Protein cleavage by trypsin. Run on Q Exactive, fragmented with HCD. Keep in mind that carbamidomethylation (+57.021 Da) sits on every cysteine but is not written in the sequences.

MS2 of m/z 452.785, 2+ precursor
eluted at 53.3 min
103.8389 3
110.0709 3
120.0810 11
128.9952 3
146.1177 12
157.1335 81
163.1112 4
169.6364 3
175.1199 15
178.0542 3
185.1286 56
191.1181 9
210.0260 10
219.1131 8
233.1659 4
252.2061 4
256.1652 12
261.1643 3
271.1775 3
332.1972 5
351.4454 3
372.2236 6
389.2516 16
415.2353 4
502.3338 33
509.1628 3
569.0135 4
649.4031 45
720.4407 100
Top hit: ALAFLTLR (prob. 99%)
Molecular formula: C43H73N11O10 | Monoisotopic mass: 903.5542 Da | Intensity explained: 86% | Bond coverage: 5 of 7 | Order not fixed by the main ion series: A1-L2, T6-L7
Marked peaks:
m/z 720.4407: y6
m/z 157.1335: a2
m/z 185.1286: b2
m/z 649.4031: y5
m/z 502.3338: y4
m/z 389.2516: y3
m/z 175.1199: y1
m/z 256.1652: b3
m/z 120.0810: imm(F)
m/z 191.1181: internal-AF-CO
m/z 219.1131: internal-AF
m/z 372.2236: y3-NH3
m/z 332.1972: internal-LAF
m/z 271.1775: y2-NH3